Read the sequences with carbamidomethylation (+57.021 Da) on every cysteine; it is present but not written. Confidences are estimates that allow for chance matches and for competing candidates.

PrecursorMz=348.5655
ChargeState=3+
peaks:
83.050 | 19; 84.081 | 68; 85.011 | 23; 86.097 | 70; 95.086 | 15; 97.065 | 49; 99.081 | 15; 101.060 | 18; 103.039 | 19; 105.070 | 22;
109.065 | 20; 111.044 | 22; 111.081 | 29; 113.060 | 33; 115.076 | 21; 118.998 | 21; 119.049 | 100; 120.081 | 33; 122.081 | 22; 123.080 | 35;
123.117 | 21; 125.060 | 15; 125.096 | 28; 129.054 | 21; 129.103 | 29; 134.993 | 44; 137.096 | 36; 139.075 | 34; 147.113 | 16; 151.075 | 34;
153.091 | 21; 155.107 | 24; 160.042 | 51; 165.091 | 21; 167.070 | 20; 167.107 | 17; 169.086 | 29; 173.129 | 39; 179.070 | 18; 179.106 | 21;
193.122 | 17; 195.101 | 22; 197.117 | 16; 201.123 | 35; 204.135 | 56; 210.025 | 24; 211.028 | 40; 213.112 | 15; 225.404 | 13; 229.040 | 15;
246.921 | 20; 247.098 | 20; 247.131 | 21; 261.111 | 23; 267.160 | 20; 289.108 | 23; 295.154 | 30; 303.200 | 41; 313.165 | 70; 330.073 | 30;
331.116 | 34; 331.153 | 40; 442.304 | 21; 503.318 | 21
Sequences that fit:
  KLSIVSLVGK 90%
PTMs: none | Molecular formula: C48H90N12O13 | Calculated monoisotopic mass: 1042.6750 Da | Bonds covered: 5 of 9 | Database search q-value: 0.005 | Organism: Saccharomyces cerevisiae | Order taken from the database: K1-I4, S6-L7
Ion assignments: 147.113 = y(1) +K | 204.135 = y(2) +G | 303.200 = y(3) +V | 503.318 = y(5) +SL | 442.304 = b(4) | 129.103 = y(1)-H2O | 84.081 = imm(K-NH3) | 86.097 = imm(L/I)

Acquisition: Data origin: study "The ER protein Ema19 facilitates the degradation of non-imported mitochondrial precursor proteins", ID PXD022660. The study's record names Chlamydomonas reinhardtii and Saccharomyces cerevisiae. Recorded for this sample: material: cell lysate; medium: full medium with 2% glucose; extract: GFP-Trap co-immunoprecipitation, on-bead tryptic digest. Enzyme used for proteolysis: trypsin. Note that the instrument was Q Exactive HF. These are deconvoluted peaks, so an ion of higher charge, the precursor included, can appear at its 1+ m/z.